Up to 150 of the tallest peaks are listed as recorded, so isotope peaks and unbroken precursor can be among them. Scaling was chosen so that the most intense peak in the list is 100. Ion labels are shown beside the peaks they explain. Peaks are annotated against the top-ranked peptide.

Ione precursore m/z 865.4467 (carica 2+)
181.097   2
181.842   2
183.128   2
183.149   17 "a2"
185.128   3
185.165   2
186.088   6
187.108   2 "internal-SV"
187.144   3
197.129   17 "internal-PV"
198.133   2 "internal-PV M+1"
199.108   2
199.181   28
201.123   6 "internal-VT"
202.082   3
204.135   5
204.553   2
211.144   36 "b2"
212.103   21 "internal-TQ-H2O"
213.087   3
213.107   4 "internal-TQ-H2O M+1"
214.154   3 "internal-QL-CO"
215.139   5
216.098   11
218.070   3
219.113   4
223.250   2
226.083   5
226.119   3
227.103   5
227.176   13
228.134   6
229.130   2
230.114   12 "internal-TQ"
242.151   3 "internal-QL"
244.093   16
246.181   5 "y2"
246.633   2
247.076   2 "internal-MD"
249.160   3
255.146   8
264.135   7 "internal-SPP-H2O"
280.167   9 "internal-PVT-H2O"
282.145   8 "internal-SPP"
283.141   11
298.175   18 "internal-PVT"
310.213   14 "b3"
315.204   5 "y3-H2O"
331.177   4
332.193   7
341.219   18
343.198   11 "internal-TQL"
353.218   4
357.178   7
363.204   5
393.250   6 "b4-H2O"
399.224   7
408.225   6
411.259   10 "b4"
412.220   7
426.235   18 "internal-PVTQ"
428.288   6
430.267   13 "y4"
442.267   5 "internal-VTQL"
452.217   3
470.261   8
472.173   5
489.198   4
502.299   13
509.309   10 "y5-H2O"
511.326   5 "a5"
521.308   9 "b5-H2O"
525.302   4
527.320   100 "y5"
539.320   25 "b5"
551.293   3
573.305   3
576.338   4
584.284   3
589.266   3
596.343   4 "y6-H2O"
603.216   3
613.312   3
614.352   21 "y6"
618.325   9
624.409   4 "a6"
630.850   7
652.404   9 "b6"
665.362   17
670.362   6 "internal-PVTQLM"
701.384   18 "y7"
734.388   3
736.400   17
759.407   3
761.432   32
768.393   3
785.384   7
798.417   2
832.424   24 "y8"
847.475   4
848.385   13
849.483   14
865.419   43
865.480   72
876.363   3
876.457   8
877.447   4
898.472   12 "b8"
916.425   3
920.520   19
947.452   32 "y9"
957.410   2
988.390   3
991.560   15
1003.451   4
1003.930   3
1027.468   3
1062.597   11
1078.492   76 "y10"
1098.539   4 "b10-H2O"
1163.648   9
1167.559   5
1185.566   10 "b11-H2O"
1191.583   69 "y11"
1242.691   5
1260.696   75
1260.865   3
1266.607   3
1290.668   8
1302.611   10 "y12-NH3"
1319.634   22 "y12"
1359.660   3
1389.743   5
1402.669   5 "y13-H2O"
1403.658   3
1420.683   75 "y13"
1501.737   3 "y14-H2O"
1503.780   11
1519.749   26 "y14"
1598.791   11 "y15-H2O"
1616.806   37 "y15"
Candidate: IPVTQLMDMSSPPSVK
Reliability: firm
Other possibilities: -
PTMs: none; Elemental formula: C75H128N18O24S2; Mass error: -0.1 ppm; Matched intensity: 54%; Protein match: Nucleolar protein NET1 (NET1, P47035); Protein positions: 1046-1061; Residues whose order the peaks leave open: P13-S14, V15-K16

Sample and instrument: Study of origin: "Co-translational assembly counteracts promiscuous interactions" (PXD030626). Species of origin: Saccharomyces cerevisiae. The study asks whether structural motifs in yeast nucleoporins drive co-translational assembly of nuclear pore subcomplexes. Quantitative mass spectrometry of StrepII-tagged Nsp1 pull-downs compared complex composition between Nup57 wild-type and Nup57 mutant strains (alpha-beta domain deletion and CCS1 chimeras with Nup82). Sample details: material: affinity pull-down eluate. Proteins were proteolysed with trypsin. The peptides were measured on Orbitrap Fusion Lumos. Charge deconvolution was applied to those fragments whose charge was readable.